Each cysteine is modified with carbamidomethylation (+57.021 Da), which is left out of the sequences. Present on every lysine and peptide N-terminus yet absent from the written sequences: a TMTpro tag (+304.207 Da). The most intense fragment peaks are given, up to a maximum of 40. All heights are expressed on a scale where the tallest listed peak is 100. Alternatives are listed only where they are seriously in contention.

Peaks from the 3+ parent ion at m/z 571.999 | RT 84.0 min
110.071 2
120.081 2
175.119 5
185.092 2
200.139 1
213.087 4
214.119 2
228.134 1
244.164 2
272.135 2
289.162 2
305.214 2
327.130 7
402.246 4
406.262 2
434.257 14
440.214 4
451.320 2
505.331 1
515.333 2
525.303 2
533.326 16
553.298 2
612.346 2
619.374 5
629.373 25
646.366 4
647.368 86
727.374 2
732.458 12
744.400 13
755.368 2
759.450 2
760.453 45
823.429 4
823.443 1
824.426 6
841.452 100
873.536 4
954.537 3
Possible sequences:
1) EVNLLPDNLLNR 99%
Mods: only the fixed ones | Elemental formula: C69[13C]7H129N19[15N]2O23 | Monoisotopic mass: 1712.9746 Da | Intensity explained: 95% | Cleavages seen: 11 of 11 | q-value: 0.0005 | Measured neutral mass: 1712.975 Da
Peaks accounted for: {"175.119": "y(1)", "185.092": "PD-CO internal", "200.139": "NL-CO internal", "213.087": "PD internal", "214.119": "VN internal", "228.134": "NL internal", "272.135": "y(2)-NH3", "289.162": "y(2)", "305.214": "tag ion", "327.130": "PDN internal", "402.246": "y(3)", "406.262": "a(1)", "434.257": "b(1)", "440.214": "LPDN internal", "505.331": "a(2)", "515.333": "y(4)", "533.326": "b(2)", "553.298": "PDNLL internal", "612.346": "y(5)-NH3", "619.374": "a(3)", "629.373": "y(5)", "647.368": "b(3)", "727.374": "y(6)-NH3", "732.458": "a(4)", "744.400": "y(6)", "760.453": "b(4)", "823.443": "y(7)-H2O", "824.426": "y(7)-NH3", "841.452": "y(7)", "873.536": "b(5)", "954.537": "y(8)"}

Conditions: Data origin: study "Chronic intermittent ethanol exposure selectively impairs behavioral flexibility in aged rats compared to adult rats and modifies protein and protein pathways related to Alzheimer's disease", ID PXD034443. Sample from Rattus norvegicus. Cleaved with trypsin. The measurements were made on Q Exactive HF.